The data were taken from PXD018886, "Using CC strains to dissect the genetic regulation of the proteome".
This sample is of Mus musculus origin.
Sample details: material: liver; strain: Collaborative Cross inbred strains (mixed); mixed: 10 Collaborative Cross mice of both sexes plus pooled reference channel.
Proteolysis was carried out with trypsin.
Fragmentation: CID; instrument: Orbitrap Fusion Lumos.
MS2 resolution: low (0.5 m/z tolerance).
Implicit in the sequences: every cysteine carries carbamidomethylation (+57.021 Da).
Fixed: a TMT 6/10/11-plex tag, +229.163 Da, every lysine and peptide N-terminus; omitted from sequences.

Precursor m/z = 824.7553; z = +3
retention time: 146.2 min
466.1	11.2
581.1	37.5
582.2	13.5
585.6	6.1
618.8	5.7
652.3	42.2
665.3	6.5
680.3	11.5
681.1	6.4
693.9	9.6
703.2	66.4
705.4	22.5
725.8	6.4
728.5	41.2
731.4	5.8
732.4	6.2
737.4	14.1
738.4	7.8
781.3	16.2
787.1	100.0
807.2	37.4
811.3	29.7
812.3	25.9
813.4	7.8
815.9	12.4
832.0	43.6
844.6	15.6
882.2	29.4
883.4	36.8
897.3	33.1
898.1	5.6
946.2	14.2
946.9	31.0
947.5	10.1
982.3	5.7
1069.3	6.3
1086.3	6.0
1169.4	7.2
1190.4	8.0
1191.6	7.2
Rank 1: TGMVLLCGEITSVAMVDYQR, 99%
Mods: only the fixed ones | Molecular formula: C103[13C]4H179N26[15N]O33S3 | Calculated mass: 2471.2425 Da | Precursor mass error: +0.6 ppm | Explained intensity: 46% | Bond coverage: 9 of 19 | Protein: S-adenosylmethionine synthase isoform type-1 (Mat1a, Q91X83) | Protein positions: 63-82 | Protein's organism: Mus musculus | Observed mass: 2471.244 Da | Order not fixed by the main ion series: T1-L5, L6-E9, S12-V13, Y18-R20
Ions assigned:
y3: 466.1
y4: 581.1
y4 isotope: 582.2
b10^2+: 652.3
y5: 680.3
y5 isotope: 681.1
b11-18^2+: 693.9
b11^2+: 703.2
y13-18^2+: 725.8
b5: 731.4
b12-18^2+: 737.4
y6: 811.3
y7: 882.2
b15^2+: 897.3
b16^2+: 946.9
y10: 1169.4
b9: 1190.4
b9 isotope: 1191.6